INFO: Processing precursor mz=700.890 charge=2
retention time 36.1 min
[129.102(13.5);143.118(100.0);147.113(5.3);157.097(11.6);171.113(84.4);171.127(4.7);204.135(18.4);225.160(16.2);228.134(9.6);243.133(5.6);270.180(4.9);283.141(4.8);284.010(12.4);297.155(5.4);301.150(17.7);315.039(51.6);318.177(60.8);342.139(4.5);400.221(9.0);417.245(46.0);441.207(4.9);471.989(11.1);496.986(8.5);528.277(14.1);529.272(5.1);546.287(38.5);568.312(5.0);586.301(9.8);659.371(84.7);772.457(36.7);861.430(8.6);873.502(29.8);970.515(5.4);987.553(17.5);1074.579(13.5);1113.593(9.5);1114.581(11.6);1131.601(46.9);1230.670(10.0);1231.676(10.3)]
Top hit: AVVGSNTIIEVNGK
Certainty: 0.99
Modified residues: none
Source protein: Septin-7 (SEPTIN7, Q16181)
Position in protein: 247-260
Protein's organism: Homo sapiens
Observed mass: 1399.765 Da
Stretches of unproven order: A1-V2
What each peak is:
  129.102 y1-18
  143.118 a2
  147.113 y1
  157.097 internal VG
  171.113 b2
  204.135 y2
  243.133 internal IE
  270.180 b3
  301.150 y3-17
  318.177 y3
  400.221 y4-17
  417.245 y4
  528.277 b6
  546.287 y5
  659.371 y6
  772.457 y7
  873.502 y8
  970.515 y9-17
  987.553 y9
  1074.579 y10
  1113.593 y11-18
  1114.581 y11-17
  1131.601 y11
  1230.670 y12
  1231.676 y12 isotope

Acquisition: The biological material was derived from Homo sapiens. Fragmented by HCD.